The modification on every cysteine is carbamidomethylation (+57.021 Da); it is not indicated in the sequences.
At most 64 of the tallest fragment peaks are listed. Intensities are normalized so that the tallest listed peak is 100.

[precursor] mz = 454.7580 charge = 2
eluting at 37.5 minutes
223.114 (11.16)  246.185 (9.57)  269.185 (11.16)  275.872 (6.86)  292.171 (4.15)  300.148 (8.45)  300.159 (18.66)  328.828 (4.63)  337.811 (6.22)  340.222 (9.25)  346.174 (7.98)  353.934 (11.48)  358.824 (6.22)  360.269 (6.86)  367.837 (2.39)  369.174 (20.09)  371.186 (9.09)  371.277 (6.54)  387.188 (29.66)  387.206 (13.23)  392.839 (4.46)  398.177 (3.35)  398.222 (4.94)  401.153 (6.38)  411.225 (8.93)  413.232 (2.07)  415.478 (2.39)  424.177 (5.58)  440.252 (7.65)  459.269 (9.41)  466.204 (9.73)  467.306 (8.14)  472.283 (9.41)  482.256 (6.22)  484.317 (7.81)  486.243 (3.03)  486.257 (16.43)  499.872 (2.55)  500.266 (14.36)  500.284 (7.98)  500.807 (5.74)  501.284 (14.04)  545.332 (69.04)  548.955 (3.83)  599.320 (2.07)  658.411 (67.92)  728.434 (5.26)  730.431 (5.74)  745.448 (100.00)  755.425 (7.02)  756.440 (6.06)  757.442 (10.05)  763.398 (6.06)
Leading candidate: YSIADLVK (prob. 95%)
Modifications: none
Calculated mass: 907.5015 Da
Intensity explained: 44%
Backbone bonds with an ion: 4 of 7
Species: Brucella abortus
Fragment ions: 246.185 y2 | 545.332 y5 | 658.411 y6 | 745.448 y7 | 346.174 b3-18 | 387.188 internal SIAD

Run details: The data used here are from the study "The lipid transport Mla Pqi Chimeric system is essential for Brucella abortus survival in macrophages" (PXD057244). The biological material was derived from Brucella abortus. The proteins underwent trypsin digestion. MS used: timsTOF Pro.